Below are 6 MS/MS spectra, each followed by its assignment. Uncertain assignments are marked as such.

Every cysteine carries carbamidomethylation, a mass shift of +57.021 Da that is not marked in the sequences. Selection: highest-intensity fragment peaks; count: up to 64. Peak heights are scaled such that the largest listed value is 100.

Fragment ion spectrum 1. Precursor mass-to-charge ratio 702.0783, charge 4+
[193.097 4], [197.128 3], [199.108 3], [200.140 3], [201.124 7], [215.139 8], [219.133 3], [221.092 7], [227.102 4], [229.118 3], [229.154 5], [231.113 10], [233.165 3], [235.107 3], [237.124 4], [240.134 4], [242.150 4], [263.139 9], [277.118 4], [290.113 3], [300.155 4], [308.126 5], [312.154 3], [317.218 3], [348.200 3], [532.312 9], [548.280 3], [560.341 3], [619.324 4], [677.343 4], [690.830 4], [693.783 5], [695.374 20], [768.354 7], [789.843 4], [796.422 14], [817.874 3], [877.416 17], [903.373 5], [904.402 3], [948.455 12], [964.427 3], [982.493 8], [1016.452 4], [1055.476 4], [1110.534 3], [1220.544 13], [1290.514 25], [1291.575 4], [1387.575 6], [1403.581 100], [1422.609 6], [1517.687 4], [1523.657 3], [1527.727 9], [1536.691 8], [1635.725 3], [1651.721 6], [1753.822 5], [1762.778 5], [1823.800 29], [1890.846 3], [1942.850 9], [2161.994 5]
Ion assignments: [(317.22, "y_3 +GIK"), (532.31, "y_5 +SQ"), (695.37, "y_6 +Y"), (796.42, "y_7 +T"), (982.49, "y_8 +W"), (1651.72, "y_15"), (1942.85, "y_17 +YQ"), (221.09, "b_2 +YG"), (308.13, "b_3 +S"), (1823.80, "b_17"), (1762.78, "y_16-NH3"), (290.11, "b_3-H2O"), (193.10, "a_2")]
Candidate: YGSIIDTIYQASGSTIDWTYSQGIK plus a calcium ion in place of two protons (+37.947 Da), site not determined
Certainty: uncertain
Could also be: none close

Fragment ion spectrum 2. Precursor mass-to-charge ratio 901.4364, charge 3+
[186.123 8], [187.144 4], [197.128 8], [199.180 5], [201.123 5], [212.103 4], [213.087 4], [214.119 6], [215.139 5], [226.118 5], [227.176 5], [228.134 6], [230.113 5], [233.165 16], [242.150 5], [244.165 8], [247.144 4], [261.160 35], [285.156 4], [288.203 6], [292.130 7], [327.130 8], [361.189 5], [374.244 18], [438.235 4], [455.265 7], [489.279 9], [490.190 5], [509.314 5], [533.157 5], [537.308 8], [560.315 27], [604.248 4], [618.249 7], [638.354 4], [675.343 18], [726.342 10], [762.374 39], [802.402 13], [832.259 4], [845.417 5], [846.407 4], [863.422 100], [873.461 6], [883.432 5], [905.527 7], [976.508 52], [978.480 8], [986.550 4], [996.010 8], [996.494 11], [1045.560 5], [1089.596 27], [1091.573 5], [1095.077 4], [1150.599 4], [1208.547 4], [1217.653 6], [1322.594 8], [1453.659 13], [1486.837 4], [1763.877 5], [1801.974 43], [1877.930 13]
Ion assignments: [(288.20, "y_2 +IR"), (489.28, "y_4 +SN"), (560.32, "y_5 +A"), (675.34, "y_6 +D"), (762.37, "y_7 +S"), (863.42, "y_8 +T"), (976.51, "y_9 +I"), (1089.60, "y_10 +L"), (1217.65, "y_11 +Q"), (261.16, "b_2 +FL"), (374.24, "b_3 +L"), (537.31, "b_4 +Y"), (638.35, "b_5 +T"), (1208.55, "b_10"), (1322.59, "b_11 +N"), (845.42, "y_8-H2O"), (233.17, "a_2"), (509.31, "a_4"), (187.14, "int IT-CO"), (197.13, "int IT-H2O"), (199.18, "int LL-CO"), (213.09, "int N[+0.9840]P"), (215.14, "int IT"), (227.18, "int LL"), (228.13, "int NI"), (242.15, "int QL"), (292.13, "int YQ"), (327.13, "int PDN"), (490.19, "int PDNY"), (618.25, "int PDNYQ")]
Candidate: FLLYTNEN[+0.9840]PDNYQLITSDASNIR
Certainty: uncertain
Could also be: FLLYTN[+0.9840]ENPDNYQLITSDASNIR, uncertain; FLLYTNENPDN[+0.9840]YQLITSDASNIR, outside chance

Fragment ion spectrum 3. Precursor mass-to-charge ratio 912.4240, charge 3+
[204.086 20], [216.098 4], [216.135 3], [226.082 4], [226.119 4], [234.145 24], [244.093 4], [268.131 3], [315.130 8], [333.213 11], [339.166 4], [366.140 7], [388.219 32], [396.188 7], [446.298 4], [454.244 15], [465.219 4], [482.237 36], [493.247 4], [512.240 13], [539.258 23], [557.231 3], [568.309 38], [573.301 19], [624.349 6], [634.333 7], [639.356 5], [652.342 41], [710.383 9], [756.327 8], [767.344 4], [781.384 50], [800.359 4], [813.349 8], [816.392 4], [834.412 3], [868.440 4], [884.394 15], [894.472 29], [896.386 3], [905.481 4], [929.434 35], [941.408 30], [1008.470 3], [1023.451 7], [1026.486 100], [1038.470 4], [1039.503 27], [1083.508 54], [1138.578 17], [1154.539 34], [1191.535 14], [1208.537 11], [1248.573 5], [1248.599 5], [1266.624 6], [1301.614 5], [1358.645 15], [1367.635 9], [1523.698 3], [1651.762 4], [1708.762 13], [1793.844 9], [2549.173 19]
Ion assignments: [(1793.84, "y_18"), (2549.17, "y_26"), (884.39, "b_9"), (941.41, "b_10 +G"), (216.10, "y_4-NH3++"), (1023.45, "b_11-NH3"), (1208.54, "b_13-H2O"), (1367.64, "precursor++")]
Candidate: QGPGFNGPEGVGENNGGSFRAGSLDTGR selected as M+1
Certainty: outside chance
Could also be: none close

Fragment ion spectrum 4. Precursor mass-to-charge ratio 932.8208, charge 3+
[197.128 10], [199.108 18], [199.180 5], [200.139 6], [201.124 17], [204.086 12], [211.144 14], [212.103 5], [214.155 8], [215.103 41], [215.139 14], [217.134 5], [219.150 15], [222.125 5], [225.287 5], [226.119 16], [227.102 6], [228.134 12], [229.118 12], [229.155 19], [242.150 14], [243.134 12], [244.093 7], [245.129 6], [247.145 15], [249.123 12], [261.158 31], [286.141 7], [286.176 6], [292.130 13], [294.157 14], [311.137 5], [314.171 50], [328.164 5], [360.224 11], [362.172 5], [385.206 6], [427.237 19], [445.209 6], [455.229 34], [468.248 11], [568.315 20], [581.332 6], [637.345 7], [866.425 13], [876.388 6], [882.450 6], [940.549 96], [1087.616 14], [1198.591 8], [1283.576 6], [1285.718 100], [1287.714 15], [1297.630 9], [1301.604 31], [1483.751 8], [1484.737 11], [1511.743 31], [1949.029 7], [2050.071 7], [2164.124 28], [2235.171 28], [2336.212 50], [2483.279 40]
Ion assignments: -
Candidate: none found

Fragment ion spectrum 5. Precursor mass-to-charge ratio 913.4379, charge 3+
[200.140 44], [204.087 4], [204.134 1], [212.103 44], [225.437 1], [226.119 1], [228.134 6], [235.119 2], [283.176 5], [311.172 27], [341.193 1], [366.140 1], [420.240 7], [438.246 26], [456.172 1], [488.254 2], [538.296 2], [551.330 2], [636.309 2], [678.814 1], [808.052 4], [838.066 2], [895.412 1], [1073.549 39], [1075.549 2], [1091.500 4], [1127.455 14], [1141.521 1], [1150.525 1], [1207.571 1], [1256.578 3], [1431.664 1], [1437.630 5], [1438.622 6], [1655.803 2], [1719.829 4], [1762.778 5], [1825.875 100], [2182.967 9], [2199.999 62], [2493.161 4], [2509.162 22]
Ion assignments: [(204.13, "y_2 +GK"), (341.19, "y_3 +H"), (438.25, "y_4 +P"), (551.33, "y_5 +L"), (1073.55, "y_10"), (1431.66, "y_13 +NED"), (2200.00, "y_20"), (228.13, "b_2 +NI"), (538.30, "b_5 +PNV"), (1150.53, "b_21++"), (1655.80, "y_15-H2O"), (2182.97, "y_20-NH3"), (1091.50, "y_20-H2O++"), (1141.52, "b_21-H2O++"), (200.14, "a_2"), (212.10, "int PN"), (235.12, "int PH"), (311.17, "int PNV"), (456.17, "int PEND"), (636.31, "int PSSNHL")]
Candidate: NIPNVPENDANKNEDPSSNHLPHGK selected as M+1
Certainty: probable
Could also be: none close
Theoretical neutral mass: 2736.2852 Da | Matched intensity: 59% | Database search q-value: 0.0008 | Taxon: Mus musculus

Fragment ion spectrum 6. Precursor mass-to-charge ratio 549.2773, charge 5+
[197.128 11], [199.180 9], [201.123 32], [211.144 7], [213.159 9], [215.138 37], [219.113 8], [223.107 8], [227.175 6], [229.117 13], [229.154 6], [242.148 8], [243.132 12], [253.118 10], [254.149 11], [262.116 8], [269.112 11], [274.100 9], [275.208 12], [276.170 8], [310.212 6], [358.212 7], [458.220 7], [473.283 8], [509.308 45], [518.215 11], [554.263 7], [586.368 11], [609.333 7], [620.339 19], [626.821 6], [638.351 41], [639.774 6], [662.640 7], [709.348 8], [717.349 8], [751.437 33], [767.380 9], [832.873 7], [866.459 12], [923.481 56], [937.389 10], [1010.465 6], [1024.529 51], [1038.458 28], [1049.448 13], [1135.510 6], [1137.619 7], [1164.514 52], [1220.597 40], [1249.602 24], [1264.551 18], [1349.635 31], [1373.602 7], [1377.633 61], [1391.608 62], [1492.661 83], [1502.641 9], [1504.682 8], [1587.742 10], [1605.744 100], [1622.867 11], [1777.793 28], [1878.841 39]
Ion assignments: -
Candidate: unknown

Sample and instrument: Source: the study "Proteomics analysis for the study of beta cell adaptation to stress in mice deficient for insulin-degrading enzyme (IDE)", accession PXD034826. The sample was prepared from Mus musculus. The proteins underwent trypsin digestion. Acquisition instrument: timsTOF. Peaks come from MaxQuant's processed lists, in which most multiply charged fragments are given as 1+.